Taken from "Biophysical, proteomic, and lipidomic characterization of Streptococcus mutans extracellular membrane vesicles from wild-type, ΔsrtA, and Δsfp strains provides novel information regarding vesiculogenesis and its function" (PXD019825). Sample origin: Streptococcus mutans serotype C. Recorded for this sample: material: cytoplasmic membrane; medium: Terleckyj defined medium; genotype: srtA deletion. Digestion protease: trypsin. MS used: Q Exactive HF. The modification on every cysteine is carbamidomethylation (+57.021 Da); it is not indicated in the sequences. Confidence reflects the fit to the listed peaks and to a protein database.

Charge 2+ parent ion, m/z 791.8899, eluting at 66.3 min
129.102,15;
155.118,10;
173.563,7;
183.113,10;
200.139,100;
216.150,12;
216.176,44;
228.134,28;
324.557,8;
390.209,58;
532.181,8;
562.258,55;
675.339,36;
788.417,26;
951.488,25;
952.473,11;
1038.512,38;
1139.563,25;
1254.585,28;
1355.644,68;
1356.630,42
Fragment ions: y4+ (390.209) | y6+ (562.258) | y7+ (675.339) | y8+ (788.417) | y9+ (951.488) | y10+ (1038.512) | y11+ (1139.563) | y12+ (1254.585) | y13+ (1355.644) | b2+ (228.134) | a2+ (200.139)
Match: NITDTSYLIGDGTGR
Conf.: firm
Molecular formula: C66H107N19O26 | Calculated mass: 1581.7635 Da | Mass error: +1.1 ppm | Matched intensity: 74% | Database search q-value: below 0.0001 | Taxon: Streptococcus mutans | Measured neutral mass: 1581.765 Da | Order not fixed by the main ion series: N1-I2, G10-D11, G12-R15